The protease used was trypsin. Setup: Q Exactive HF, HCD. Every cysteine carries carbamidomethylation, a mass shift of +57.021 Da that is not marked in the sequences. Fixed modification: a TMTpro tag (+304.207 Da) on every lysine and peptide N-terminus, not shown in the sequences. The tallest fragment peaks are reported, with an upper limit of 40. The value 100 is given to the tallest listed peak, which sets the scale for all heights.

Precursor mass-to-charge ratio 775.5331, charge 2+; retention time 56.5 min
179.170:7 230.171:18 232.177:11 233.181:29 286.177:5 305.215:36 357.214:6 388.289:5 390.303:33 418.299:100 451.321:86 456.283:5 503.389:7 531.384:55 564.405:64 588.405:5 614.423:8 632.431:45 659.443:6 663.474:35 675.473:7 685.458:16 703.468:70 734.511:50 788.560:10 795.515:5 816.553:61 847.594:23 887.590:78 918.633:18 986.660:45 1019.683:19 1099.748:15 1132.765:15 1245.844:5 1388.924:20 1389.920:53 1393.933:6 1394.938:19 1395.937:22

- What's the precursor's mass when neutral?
  1549.052 Da [(m/z − 1.00728) × 2].

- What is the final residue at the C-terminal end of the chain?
  K, lysine.

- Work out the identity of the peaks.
  451.321	y1+
564.405	y2+
663.474	y3+
734.511	y4+
847.594	y5+
918.633	y6+
1019.683	y7+
1132.765	y8+
418.299	b1+
531.384	b2+
632.431	b3+
703.468	b4+
816.553	b5+
887.590	b6+
986.660	b7+
1099.748	b8+
614.423	b3-H2O+
685.458	b4-H2O+
390.303	a1+
503.389	a2+
675.473	a4+
788.560	a5+
286.177	internal-LTA
357.214	internal-TAIA
305.215	tag ion

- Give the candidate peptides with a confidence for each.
  LLTAIAVIK (high)

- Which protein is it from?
  Cleavage and polyadenylation specificity factor subunit 7 (CPSF7, Q8N684), residues 371 to 379.

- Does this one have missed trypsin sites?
  No missed sites.

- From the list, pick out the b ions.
  b1, b2, b3, b4, b5, b6, b7 and b8.

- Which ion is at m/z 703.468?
  What appears at m/z 703.468 is b4+, namely the first 4 residues (LLTA), charge 1+.